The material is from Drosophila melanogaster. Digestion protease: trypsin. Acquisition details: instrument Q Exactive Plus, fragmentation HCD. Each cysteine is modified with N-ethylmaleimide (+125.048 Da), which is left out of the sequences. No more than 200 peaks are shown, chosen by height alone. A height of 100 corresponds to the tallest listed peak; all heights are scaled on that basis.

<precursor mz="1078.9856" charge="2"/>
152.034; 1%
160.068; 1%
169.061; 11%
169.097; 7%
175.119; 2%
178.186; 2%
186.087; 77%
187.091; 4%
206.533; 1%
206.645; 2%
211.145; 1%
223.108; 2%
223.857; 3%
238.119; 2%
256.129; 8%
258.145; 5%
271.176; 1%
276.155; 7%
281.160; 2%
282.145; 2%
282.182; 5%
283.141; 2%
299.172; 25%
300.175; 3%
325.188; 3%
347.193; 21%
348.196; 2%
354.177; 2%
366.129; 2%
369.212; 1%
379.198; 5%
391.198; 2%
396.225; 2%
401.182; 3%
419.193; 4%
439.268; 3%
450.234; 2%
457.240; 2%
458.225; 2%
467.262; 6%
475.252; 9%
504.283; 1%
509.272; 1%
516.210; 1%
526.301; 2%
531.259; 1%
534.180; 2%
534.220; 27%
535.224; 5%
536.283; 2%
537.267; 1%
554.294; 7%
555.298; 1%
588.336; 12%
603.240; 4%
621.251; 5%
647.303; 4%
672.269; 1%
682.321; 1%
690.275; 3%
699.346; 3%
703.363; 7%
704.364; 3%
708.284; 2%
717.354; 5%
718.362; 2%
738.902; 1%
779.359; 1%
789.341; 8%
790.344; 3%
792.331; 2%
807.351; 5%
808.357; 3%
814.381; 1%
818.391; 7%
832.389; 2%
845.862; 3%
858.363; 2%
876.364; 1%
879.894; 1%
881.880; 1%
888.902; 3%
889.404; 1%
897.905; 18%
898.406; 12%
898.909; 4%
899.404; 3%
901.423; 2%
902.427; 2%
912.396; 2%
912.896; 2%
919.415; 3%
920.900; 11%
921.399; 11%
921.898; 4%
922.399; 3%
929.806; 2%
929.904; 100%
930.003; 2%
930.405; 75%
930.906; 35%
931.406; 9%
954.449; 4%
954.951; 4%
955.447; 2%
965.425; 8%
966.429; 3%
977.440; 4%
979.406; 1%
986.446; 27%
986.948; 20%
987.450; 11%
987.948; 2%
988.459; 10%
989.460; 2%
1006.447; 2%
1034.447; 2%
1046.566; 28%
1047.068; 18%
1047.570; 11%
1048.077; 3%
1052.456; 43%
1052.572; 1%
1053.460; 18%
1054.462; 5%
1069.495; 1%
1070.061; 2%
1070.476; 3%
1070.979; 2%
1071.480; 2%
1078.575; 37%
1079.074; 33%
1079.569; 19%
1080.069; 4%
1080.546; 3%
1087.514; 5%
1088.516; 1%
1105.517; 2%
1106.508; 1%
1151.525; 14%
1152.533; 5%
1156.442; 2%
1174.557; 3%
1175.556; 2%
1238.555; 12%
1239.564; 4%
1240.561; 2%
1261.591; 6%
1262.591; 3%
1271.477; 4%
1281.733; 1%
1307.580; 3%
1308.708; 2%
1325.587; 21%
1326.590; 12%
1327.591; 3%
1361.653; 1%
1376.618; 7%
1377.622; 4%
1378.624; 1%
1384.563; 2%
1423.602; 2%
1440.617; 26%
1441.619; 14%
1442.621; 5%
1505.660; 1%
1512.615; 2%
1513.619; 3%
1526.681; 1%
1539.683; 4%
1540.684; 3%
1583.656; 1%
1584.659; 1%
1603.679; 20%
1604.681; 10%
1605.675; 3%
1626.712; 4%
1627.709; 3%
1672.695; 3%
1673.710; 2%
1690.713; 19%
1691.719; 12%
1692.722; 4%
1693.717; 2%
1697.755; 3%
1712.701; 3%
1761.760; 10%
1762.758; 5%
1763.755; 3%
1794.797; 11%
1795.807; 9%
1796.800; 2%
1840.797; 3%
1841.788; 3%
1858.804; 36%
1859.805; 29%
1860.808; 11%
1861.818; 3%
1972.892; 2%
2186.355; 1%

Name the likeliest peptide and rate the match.
GQLPASYDSSVSM(ox)DDLQAEK (prob. 0.99)

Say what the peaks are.
- 276.155: y2
- 347.193: y3
- 475.252: y4
- 588.336: y5
- 703.363: y6
- 818.391: y7
- 965.425: y8
- 1052.456: y9
- 1151.525: y10
- 1238.555: y11
- 1325.587: y12
- 1440.617: y13
- 1603.679: y14
- 1690.713: y15
- 845.862: y15^2+
- 1761.760: y16
- 1858.804: y17
- 929.904: y17^2+
- 986.446: y18^2+
- 186.087: b2
- 299.172: b3
- 396.225: b4
- 467.262: b5
- 554.294: b6
- 717.354: b7
- 832.389: b8
- 919.415: b9
- 1006.447: b10
- 1105.517: b11
- 258.145: y2-H2O
- 457.240: y4-H2O
- 458.225: y4-NH3
- 901.423: y8-CH4SO
- 988.459: y9-CH4SO
- 1034.447: y9-H2O
- 1174.557: y11-CH4SO
- 1261.591: y12-CH4SO
- 1307.580: y12-H2O
- 1376.618: y13-CH4SO
- 1423.602: y13-NH3
- 1539.683: y14-CH4SO
- 1626.712: y15-CH4SO
- 1672.695: y15-H2O
- 1697.755: y16-CH4SO
- 1794.797: y17-CH4SO
- 1840.797: y17-H2O
- 897.905: y17-CH4SO^2+
- 920.900: y17-H2O^2+
- 954.449: y18-CH4SO^2+
- 977.440: y18-H2O^2+
- 169.061: b2-NH3
- 281.160: b3-H2O
- 282.145: b3-NH3
- 379.198: b4-NH3
- 450.234: b5-NH3
- 536.283: b6-H2O
- 537.267: b6-NH3
- 699.346: b7-H2O
- 814.381: b8-H2O
- 1087.514: b11-H2O
- 271.176: a3
- 439.268: a5
- 526.301: a6
- 1070.476: precursor-NH3^2+
- 169.097: internal PA
- 211.145: internal LP
- 238.119: internal PAS-H2O
- 256.129: internal PAS
- 282.182: internal LPA
- 366.129: internal SYD
- 369.212: internal LPAS
- 419.193: internal PASY
- 534.220: internal PASYD
- 621.251: internal PASYDS
- 187.091: b2 13C
- 300.175: b3 13C
- 348.196: y3 13C
- 535.224: internal PASYD 13C
- 555.298: b6 13C
- 704.364: y6 13C
- 718.362: b7 13C
- 898.406: y17-CH4SO^2+ 13C
- 898.909: y17-CH4SO^2+ 13C2
- 899.404: y17-CH4SO^2+ 13C3
- 902.427: y8-CH4SO 13C
- 921.399: y17-H2O^2+ 13C
- 921.898: y17-H2O^2+ 13C2
- 922.399: y17-H2O^2+ 13C3
- 930.405: y17^2+ 13C
- 930.906: y17^2+ 13C2
- 931.406: y17^2+ 13C3
- 954.951: y18-CH4SO^2+ 13C
- 955.447: y18-CH4SO^2+ 13C2
- 966.429: y8 13C
- 986.948: y18^2+ 13C
- 987.450: y18^2+ 13C2
- 987.948: y18^2+ 13C3
- 989.460: y9-CH4SO 13C
- 1053.460: y9 13C
- 1054.462: y9 13C2
- 1070.979: precursor-NH3^2+ 13C
- 1071.480: precursor-NH3^2+ 13C2
- 1088.516: b11-H2O 13C
- 1152.533: y10 13C
- 1175.556: y11-CH4SO 13C
- 1239.564: y11 13C
- 1240.561: y11 13C2
- 1262.591: y12-CH4SO 13C
- 1326.590: y12 13C
- 1327.591: y12 13C2
- 1377.622: y13-CH4SO 13C
- 1378.624: y13-CH4SO 13C2
- 1441.619: y13 13C
- 1442.621: y13 13C2
- 1540.684: y14-CH4SO 13C
- 1604.681: y14 13C
- 1605.675: y14 13C2
- 1627.709: y15-CH4SO 13C
- 1673.710: y15-H2O 13C
- 1691.719: y15 13C
- 1692.722: y15 13C2
- 1693.717: y15 13C3
- 1762.758: y16 13C
- 1763.755: y16 13C2
- 1795.807: y17-CH4SO 13C
- 1796.800: y17-CH4SO 13C2
- 1841.788: y17-H2O 13C
- 1859.805: y17 13C
- 1860.808: y17 13C2
- 1861.818: y17 13C3

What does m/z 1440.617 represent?
The ion y13 gives the peak at m/z 1440.617; it corresponds to the last 13 residues (DSSVSMDDLQAEK), charge 1+.

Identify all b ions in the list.
b2, b3, b4, b5, b6, b7, b8, b9, b10 and b11.

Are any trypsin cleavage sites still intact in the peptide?
No site was missed.